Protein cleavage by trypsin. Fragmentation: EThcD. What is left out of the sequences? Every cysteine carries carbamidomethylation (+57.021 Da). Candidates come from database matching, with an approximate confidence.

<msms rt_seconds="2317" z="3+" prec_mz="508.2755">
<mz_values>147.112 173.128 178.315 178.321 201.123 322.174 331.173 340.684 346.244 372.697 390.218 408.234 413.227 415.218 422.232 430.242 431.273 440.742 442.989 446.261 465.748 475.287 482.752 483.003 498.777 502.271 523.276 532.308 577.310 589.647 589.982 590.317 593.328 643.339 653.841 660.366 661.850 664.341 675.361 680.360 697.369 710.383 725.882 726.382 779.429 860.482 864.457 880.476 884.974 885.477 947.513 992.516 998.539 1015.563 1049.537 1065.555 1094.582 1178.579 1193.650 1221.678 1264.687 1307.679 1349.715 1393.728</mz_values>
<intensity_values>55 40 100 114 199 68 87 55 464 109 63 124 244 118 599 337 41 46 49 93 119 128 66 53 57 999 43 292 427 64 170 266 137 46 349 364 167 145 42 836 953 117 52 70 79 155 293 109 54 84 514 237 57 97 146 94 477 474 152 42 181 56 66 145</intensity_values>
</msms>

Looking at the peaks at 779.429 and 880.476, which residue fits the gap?
A residue mass of 101.048, that of threonine (T), matches the observed gap of 101.047.

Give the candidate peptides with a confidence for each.
SLKEGQTVSFVAEK
P(correct): 99%

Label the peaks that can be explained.
m/z 147.11: y1
m/z 173.13: a2
m/z 201.12: b2
m/z 322.17: b6^2+
m/z 331.17: z3
m/z 340.68: y6^2+
m/z 346.24: c3
m/z 372.70: b7^2+
m/z 390.22: y7^2+
m/z 413.23: b8-H2O^2+
m/z 422.23: b8^2+
m/z 430.24: z4
m/z 440.74: y8^2+
m/z 446.26: y4
m/z 465.75: b9^2+
m/z 475.29: c4
m/z 502.27: precursor-H2O^3+
m/z 532.31: c5
m/z 577.31: z5
m/z 593.33: y5
m/z 643.34: b6
m/z 653.84: z12^2+
m/z 660.37: c6
m/z 661.85: y12^2+
m/z 664.34: z6
m/z 680.36: y6
m/z 697.37: c13^2+
m/z 710.38: z13^2+
m/z 726.38: b7-H2O
m/z 779.43: y7
m/z 860.48: c8
m/z 864.46: z8
m/z 880.48: y8
m/z 947.51: c9
m/z 992.52: z9
m/z 1049.54: z10
m/z 1065.56: y10
m/z 1094.58: c10
m/z 1178.58: z11
m/z 1193.65: c11
m/z 1264.69: c12
m/z 1307.68: z12+H
m/z 1393.73: c13

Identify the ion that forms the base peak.
Ion: precursor-H2O^3+. m/z: 502.271. Corresponds to the whole peptide after loss of water.